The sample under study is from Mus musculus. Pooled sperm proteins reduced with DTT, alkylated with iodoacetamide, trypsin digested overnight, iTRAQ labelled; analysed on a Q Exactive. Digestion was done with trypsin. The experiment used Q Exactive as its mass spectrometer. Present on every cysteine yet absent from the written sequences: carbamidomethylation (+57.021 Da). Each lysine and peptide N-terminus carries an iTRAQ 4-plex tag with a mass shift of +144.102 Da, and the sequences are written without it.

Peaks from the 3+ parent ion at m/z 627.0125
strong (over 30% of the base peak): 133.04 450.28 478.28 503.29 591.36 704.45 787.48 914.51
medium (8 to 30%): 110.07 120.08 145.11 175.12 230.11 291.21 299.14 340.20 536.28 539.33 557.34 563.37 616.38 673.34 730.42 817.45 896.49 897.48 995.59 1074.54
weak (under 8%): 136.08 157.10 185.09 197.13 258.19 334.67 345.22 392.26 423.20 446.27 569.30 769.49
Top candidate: LGYILTCPSNLGTGLR [0.99]
Formula: C80[13C]3H139N22[15N]O24S; Monoisotopic mass: 1878.0155 Da; Precursor error: +0.1 ppm; Share of listed intensity explained: 79%; Bond coverage: 13 of 15; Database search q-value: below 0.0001; Observed mass: 1878.016 Da; Residues the ladder does not order: G2-Y3, G14-L15
Fragment annotation: y1 at 175.12, y3 at 345.22, y4 at 446.27, y5 at 503.29, y6 at 616.38, y7 at 730.42, y8 at 817.45, y9 at 914.51, y10 at 1074.54, b1 at 258.19, b3 at 478.28, b4 at 591.36, b5 at 704.45, y9-H2O at 896.49, y9-NH3 at 897.48, b6-H2O at 787.48, a3 at 450.28, a4 at 563.37, int(PS-CO) at 157.10, int(PS) at 185.09, int(PSN) at 299.14, immonium C(cam) at 133.04, immonium Y at 136.08, tag ion at 145.11